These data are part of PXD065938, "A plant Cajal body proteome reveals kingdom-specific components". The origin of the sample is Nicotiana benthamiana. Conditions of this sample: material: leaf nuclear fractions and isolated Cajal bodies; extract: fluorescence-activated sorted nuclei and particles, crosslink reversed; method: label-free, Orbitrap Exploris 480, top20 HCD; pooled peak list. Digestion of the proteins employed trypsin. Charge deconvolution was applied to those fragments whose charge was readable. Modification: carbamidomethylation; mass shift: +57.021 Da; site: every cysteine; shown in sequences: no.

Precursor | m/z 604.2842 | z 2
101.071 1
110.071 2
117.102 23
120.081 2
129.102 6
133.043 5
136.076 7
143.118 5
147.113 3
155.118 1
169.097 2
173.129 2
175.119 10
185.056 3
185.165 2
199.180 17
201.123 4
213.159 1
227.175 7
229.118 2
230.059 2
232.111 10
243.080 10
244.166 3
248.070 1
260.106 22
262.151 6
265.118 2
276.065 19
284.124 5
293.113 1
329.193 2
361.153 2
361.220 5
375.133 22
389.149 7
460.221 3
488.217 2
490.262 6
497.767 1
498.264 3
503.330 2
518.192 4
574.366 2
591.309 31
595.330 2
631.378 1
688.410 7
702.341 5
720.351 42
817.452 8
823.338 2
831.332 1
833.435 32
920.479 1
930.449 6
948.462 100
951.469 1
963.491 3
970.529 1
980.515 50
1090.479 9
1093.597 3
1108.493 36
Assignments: [(948.462, "y(8)"), (720.351, "y(6)"), (1108.493, "y(9)"), (833.435, "y(7)"), (591.309, "y(5)"), (375.133, "b(3)"), (260.106, "b(2)"), (276.065, "int(CD)"), (175.119, "y(1)"), (232.111, "a(2)"), (1090.479, "y(9)-H2O"), (389.149, "int(CDL)"), (262.151, "y(2)"), (490.262, "y(4)"), (930.449, "y(8)-H2O"), (361.220, "y(3)"), (702.341, "y(6)-H2O"), (133.043, "Imm-C(cam)"), (201.123, "int(DL-CO)"), (518.192, "int(CDLE)"), (460.221, "a(4)"), (488.217, "b(4)"), (229.118, "int(DL)"), (248.070, "int(CD-CO)")]
Putative peptide: VCDLETEVSR (confident)
PTMs: only the fixed ones
Molecular formula: C48H82N14O20S
Calculated monoisotopic mass: 1206.5551 Da
Error: -1.0 ppm
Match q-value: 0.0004